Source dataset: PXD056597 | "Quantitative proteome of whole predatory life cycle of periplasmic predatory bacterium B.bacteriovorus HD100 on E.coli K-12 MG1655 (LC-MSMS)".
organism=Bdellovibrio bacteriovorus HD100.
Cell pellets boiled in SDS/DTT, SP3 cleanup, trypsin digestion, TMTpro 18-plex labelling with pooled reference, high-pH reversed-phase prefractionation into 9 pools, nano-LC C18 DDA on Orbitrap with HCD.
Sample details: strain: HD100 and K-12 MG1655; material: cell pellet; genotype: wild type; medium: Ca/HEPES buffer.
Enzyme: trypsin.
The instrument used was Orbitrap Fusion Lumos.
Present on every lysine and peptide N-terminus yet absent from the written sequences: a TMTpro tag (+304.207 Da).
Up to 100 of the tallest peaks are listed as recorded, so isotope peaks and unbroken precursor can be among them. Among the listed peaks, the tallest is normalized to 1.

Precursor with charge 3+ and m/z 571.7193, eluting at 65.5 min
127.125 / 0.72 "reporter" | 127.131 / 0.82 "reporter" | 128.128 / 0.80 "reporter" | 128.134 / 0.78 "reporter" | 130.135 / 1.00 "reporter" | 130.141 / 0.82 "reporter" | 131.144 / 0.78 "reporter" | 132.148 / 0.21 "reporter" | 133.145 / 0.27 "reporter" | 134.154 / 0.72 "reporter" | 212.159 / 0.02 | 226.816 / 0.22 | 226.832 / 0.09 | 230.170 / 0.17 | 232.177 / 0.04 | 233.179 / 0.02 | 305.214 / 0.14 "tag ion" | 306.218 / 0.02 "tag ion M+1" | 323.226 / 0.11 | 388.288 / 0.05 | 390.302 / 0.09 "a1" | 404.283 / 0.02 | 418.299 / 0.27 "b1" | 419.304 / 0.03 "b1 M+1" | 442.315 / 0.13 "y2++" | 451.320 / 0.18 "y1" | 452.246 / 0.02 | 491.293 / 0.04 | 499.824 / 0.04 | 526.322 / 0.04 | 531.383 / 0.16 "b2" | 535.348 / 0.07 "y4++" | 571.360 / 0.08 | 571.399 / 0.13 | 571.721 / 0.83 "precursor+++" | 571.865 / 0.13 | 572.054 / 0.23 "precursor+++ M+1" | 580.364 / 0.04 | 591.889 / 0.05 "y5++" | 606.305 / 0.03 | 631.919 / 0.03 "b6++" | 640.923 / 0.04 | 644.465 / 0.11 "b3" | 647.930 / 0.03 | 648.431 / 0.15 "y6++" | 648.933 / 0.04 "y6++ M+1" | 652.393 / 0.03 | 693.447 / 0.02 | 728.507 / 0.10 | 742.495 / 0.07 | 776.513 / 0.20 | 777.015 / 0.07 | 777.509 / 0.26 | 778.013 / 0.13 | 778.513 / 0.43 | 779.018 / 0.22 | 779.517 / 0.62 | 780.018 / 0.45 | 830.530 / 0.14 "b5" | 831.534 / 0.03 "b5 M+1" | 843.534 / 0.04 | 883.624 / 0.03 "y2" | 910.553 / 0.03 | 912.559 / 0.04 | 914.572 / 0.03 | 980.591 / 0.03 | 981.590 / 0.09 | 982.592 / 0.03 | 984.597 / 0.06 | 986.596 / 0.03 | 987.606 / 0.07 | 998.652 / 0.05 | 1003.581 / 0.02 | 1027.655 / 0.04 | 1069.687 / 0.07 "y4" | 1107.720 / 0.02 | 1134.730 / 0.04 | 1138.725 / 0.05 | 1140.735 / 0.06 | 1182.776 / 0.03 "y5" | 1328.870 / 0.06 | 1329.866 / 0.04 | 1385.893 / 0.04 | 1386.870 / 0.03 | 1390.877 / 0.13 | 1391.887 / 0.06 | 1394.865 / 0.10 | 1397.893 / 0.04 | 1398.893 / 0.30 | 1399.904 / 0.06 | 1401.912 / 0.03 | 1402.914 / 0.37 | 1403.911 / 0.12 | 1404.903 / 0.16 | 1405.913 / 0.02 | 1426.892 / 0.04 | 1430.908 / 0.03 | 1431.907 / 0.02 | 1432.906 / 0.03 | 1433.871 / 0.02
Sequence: ILLDAKK
Conf.: 80%
Other contenders: ILLADKK - 15%
Observed mass: 1712.136 Da